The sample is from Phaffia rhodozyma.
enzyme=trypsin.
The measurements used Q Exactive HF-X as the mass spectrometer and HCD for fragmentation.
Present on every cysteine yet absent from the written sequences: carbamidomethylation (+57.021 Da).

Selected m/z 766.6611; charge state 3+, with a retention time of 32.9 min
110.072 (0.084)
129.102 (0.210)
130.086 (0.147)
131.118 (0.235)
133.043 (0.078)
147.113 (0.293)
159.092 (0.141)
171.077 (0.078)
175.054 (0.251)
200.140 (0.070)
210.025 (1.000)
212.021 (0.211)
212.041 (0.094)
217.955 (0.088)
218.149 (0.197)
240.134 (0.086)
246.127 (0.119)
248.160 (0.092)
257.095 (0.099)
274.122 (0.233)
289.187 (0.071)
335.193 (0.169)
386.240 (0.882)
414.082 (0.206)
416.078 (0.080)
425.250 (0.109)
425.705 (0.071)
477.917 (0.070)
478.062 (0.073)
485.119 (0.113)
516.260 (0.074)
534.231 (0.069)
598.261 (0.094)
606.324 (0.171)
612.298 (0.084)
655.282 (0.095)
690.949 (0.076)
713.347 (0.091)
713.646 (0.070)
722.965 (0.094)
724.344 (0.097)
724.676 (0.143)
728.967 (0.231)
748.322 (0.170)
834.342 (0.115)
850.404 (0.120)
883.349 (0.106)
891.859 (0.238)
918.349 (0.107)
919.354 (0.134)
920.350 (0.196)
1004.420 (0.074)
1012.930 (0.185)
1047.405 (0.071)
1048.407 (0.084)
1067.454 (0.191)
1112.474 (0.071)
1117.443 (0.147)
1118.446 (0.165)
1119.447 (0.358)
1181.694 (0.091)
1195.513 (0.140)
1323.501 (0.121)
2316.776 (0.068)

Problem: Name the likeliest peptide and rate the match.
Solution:
1. ICK[GG]DGDWNGAGCHTNYSTK: 99%

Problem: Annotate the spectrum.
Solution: 147.113 = y1; 891.859 = y16 2+; 274.122 = b2; 728.967 = y18 3+; 129.102 = y1-H2O; 1067.454 = y9; 1012.930 = y17 2+; 748.322 = y13 2+; 335.193 = y3; 130.086 = y1-NH3; 1195.513 = y11; 850.404 = y7; 246.127 = a2; 834.342 = y15 2+; 883.349 = y16-NH3 2+; 655.282 = y12 2+; 598.261 = y11 2+; 248.160 = y2; 713.347 = y6; 612.298 = y5; 110.072 = imm H; 133.043 = imm C(cam); 516.260 = b3; 1004.420 = y17-NH3 2+; 425.705 = y7 2+; 534.231 = y9 2+